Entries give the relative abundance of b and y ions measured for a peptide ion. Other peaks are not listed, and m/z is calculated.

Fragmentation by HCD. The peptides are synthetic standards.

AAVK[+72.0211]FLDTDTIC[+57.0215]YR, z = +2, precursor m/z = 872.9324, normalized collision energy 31
143.0815 : 485 b2
175.1190 : 829 y1
242.1499 : 333 b3
338.1823 : 273 y2
442.2660 : 999 b4
567.7875 : 23 b10++
589.3344 : 374 b5
611.2970 : 80 y4
624.3295 : 10 b11++
702.4185 : 287 b6
817.4454 : 87 b7
918.4931 : 27 b8
1033.5200 : 72 b9
1043.4463 : 57 y8
1303.5988 : 7 y10
1407.6825 : 24 b12

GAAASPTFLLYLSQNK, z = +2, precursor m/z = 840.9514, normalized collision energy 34
129.0659 : 309 b2
147.1128 : 176 y1
200.1030 : 999 b3
261.1557 : 261 y2
271.1401 : 246 b4
358.1721 : 395 b5
476.2463 : 683 y4
589.3304 : 446 y5
752.3937 : 549 y6
865.4778 : 191 y7
978.5618 : 179 y8

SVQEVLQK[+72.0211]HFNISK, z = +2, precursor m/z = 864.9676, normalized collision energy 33
147.1128 : 506 y1
187.1077 : 292 b2
234.1448 : 749 y2
315.1663 : 723 b3
347.2289 : 261 y3
444.2089 : 836 b4
461.2718 : 498 y4
543.2773 : 288 b5
608.3402 : 305 y5
745.3992 : 720 y6
945.5153 : 595 y7
1073.5739 : 710 y8
1186.6578 : 999 y9
1268.6633 : 152 b10
1285.7263 : 412 y10
1414.7689 : 322 y11

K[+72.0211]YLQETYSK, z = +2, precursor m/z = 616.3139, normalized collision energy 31
147.1128 : 248 y1
234.1448 : 377 y2
364.1867 : 565 b2
397.2082 : 167 y3
418.2134 : 35 b6++
477.2708 : 303 b3
498.2558 : 221 y4
516.2559 : 21 y8++
605.3293 : 45 b4
627.2985 : 211 y5
734.3719 : 26 b5
755.3570 : 321 y6
835.4196 : 47 b6
868.4411 : 999 y7
998.4829 : 4 b7
1031.5044 : 350 y8
1085.5150 : 4 b8

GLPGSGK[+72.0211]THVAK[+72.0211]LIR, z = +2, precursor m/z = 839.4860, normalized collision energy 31
171.1128 : 87 b2
175.1190 : 345 y1
268.1656 : 14 b3
288.2030 : 31 y2
325.1870 : 13 b4
401.2871 : 38 y3
412.2191 : 4 b5
539.2880 : 17 b11++
601.4032 : 31 y4
605.3693 : 10 y9++
633.8801 : 17 y10++
672.4403 : 70 y5
677.3961 : 44 y11++
705.9068 : 77 y12++
754.4332 : 999 y13++
771.5087 : 39 y6
907.4632 : 37 b9
908.5676 : 91 y7
1006.5316 : 26 b10
1009.6153 : 65 y8
1077.5687 : 18 b11
1209.7313 : 11 y9
1266.7528 : 35 y10
1353.7849 : 17 y11
1390.7689 : 3 b13
1410.8064 : 51 y12
1507.8591 : 29 y13

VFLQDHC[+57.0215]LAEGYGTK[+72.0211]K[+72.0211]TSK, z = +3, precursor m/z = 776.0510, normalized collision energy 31
147.1128 : 709 y1
234.1448 : 281 y2
247.1441 : 524 b2
335.1925 : 380 y3
418.7398 : 137 y6++
447.2505 : 179 y7++
488.2867 : 45 b4
535.3086 : 328 y4
557.2930 : 123 y9++
735.4247 : 246 y5
796.3641 : 611 b14++
836.4724 : 243 y6
893.4938 : 999 y7
919.9331 : 65 y15++
983.9624 : 217 y16++
1056.5571 : 324 y8
1084.5244 : 50 b9
1113.5786 : 296 y9
1114.0386 : 67 y18++
1242.6212 : 90 y10
1270.5885 : 110 b11
1313.6583 : 22 y11
1991.9531 : 73 b16

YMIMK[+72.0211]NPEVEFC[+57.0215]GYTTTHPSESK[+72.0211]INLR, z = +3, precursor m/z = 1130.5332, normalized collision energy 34
175.1190 : 244 y1
295.1111 : 449 b2
402.2459 : 71 y3
408.1952 : 209 b3
802.4781 : 115 y6
1115.6055 : 999 y9
1252.6644 : 232 y10
1353.7122 : 96 y11
1454.7598 : 132 y12
1555.8075 : 97 y13

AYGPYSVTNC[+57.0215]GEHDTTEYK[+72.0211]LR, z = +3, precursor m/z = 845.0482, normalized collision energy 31
175.1190 : 490 y1
235.1077 : 999 b2
288.2030 : 350 y2
292.1292 : 416 b3
389.1819 : 228 b4
488.3191 : 156 y3
491.7638 : 20 y7++
552.2453 : 105 b5
617.8068 : 489 y9++
639.2773 : 13 b6
651.3824 : 371 y4
682.3281 : 28 y10++
710.8388 : 120 y11++
780.4250 : 356 y5
790.8541 : 34 y12++
826.8359 : 14 b15++
847.8755 : 7 y13++
881.4727 : 419 y6
982.5204 : 438 y7
991.4496 : 21 y16++
1097.5474 : 581 y8
1113.4669 : 60 b10
1150.0184 : 381 y19++
1180.0128 : 126 b20++
1234.6062 : 548 y9
1363.6488 : 76 y10
1420.6703 : 238 y11
1551.6169 : 21 b14

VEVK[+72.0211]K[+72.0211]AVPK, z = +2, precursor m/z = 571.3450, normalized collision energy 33
147.1128 : 169 y1
229.1183 : 673 b2
244.1656 : 999 y2
328.1867 : 50 b3
343.2340 : 182 y3
407.7553 : 94 y6++
414.2711 : 125 y4
457.2895 : 161 y7++
498.2922 : 14 b8++
528.3028 : 66 b4
614.3872 : 369 y5
728.4189 : 44 b5
799.4560 : 130 b6
814.5033 : 484 y6
898.5244 : 18 b7
913.5717 : 586 y7
1042.6143 : 169 y8

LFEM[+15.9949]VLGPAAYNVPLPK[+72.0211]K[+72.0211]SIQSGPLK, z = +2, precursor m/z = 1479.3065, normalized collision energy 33
147.1128 : 45 y1
261.1598 : 146 b2
390.2024 : 135 b3
414.2711 : 159 y4
501.3031 : 206 y5
537.2377 : 264 b4
629.3617 : 228 y6
636.3062 : 216 b5
742.4457 : 100 y7
749.3902 : 86 b6
806.4117 : 76 b7
829.4778 : 310 y8
1029.5939 : 207 y9
1326.7627 : 846 y11
1536.8995 : 999 y13
1635.9680 : 173 y14
1750.0109 : 92 y15

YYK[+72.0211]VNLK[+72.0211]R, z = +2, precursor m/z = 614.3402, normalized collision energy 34
175.1190 : 149 y1
327.1339 : 69 b2
375.2350 : 91 y2
451.2769 : 46 y6++
488.3191 : 86 y3
527.2500 : 269 b3
532.8086 : 38 y7++
602.3621 : 597 y4
626.3184 : 8 b4
701.4304 : 951 y5
853.4454 : 4 b6
901.5466 : 999 y6
1064.6099 : 191 y7

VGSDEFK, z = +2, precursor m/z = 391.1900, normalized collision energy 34
147.1128 : 519 y1
157.0972 : 13 b2
244.1292 : 16 b3
294.1812 : 999 y2
423.2238 : 196 y3
538.2507 : 471 y4

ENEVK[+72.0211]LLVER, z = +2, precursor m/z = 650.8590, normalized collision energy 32
175.1190 : 579 y1
304.1616 : 256 y2
373.1354 : 345 b3
403.2299 : 403 y3
415.2607 : 57 y6++
472.2038 : 33 b4
499.2819 : 47 b8++
516.3140 : 578 y4
629.3981 : 848 y5
672.3199 : 17 b5
785.4039 : 43 b6
829.5142 : 999 y6
898.4880 : 5 b7
928.5826 : 420 y7
1171.6681 : 9 y9